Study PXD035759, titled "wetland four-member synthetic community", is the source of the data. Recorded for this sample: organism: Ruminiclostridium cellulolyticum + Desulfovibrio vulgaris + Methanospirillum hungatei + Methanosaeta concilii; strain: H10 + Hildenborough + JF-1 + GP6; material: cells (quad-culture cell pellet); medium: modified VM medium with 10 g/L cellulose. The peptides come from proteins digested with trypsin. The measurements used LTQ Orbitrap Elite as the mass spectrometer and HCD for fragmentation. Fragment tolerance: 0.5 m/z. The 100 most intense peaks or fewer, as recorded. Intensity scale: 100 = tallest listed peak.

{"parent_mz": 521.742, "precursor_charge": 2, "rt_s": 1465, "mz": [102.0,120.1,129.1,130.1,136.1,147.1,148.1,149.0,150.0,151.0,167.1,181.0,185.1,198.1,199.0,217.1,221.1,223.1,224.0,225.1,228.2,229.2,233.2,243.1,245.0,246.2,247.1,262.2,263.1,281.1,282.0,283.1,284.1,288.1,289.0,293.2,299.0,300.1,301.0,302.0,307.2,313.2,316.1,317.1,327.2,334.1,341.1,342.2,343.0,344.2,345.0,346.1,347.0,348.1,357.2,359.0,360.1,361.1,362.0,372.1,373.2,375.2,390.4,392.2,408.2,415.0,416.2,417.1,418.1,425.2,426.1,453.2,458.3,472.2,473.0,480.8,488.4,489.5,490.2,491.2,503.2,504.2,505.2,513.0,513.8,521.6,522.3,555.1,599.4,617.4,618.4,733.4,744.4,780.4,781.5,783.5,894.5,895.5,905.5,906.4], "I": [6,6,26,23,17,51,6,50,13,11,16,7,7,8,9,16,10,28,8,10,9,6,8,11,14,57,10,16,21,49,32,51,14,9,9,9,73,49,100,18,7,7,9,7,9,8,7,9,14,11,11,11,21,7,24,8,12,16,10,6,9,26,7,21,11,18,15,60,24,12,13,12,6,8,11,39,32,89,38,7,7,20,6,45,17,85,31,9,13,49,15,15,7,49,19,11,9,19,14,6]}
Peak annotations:
120.1  a1
129.1  y1-H2O
136.1  Y immonium
147.1  y1
228.2  y2-H2O
245.0  b2-H2O or y4^2
246.2  y2
263.1  b2
357.2  y3-H2O
375.2  y3
408.2  b3-H2O
426.1  b3
488.4  y4
513.0  precursor-H2O^2
555.1  b4
617.4  y5
618.4  y5 isotope
780.4  y6
781.5  y6 isotope
895.5  y7
Plausible peptides: {"M[+15.9949]N[+0.9840]YEIEVK": 0.99}
Calculated monoisotopic mass: 1041.4689 Da | Explained intensity: 25%